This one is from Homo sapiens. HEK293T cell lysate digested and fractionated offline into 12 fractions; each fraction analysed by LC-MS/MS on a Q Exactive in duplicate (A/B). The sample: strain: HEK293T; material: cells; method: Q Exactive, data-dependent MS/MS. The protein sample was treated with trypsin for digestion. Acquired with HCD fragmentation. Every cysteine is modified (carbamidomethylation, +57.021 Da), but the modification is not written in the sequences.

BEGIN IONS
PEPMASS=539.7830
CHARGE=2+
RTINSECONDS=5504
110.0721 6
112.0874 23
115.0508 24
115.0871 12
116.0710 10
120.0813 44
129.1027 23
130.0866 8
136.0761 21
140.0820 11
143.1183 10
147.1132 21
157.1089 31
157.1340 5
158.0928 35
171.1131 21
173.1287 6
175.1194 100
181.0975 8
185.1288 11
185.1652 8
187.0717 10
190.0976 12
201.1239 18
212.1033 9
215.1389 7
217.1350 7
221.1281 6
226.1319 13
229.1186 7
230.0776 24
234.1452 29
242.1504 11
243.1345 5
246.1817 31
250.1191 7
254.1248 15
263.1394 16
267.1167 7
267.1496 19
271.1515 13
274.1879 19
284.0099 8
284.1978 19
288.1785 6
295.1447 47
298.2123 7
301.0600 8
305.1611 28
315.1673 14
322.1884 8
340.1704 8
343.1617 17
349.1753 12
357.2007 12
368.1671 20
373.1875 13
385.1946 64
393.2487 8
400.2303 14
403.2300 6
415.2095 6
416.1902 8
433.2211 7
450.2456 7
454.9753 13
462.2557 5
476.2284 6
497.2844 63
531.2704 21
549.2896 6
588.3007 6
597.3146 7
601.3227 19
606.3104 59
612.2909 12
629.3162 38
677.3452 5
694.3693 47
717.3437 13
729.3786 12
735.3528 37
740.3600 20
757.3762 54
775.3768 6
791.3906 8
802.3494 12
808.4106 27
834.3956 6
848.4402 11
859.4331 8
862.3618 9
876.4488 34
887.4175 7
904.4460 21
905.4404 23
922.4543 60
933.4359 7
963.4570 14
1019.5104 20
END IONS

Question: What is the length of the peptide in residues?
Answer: The peptide has 8 residues.

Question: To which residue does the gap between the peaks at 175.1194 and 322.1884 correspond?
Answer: The two peaks differ by 147.0690; this matches phenylalanine (F), residue mass 147.0684.

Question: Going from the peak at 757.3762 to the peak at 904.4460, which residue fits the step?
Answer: They sit 147.0698 apart, and that matches phenylalanine (F) (residue mass 147.0684).

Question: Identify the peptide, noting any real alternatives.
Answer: RNNPFQFR 99%

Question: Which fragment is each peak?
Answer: 175.1194 [y1] | 385.1946 [b3] | 922.4543 [y7] | 757.3762 [b6] | 694.3693 [y5] | 120.0813 [immonium F] | 629.3162 [b5] | 158.0928 [y1-NH3] | 876.4488 [a7] | 157.1089 [y1-H2O] | 305.1611 [y2-NH3] | 808.4106 [y6] | 112.0874 [immonium R-NH3] | 904.4460 [b7] | 531.2704 [precursor-NH3(2+)] | 368.1671 [b3-NH3] | 601.3227 [a5] | 254.1248 [b2-NH3] | 271.1515 [b2] | 373.1875 [internal-PFQ] | 357.2007 [a3] | 612.2909 [b5-NH3] | 729.3786 [a6] | 212.1033 [internal-NP] | 322.1884 [y2] | 791.3906 [y6-NH3] | 450.2456 [y3] | 433.2211 [y3-NH3] | 597.3146 [y4] | 887.4175 [b7-NH3] | 677.3452 [y5-NH3]

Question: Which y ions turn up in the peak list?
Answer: y1, y2, y3, y4, y5, y6 and y7.

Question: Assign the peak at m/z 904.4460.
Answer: The peak at m/z 904.4460 is b7: the first 7 residues (RNNPFQF), charge 1+.

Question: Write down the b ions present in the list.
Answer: b2, b3, b5, b6 and b7.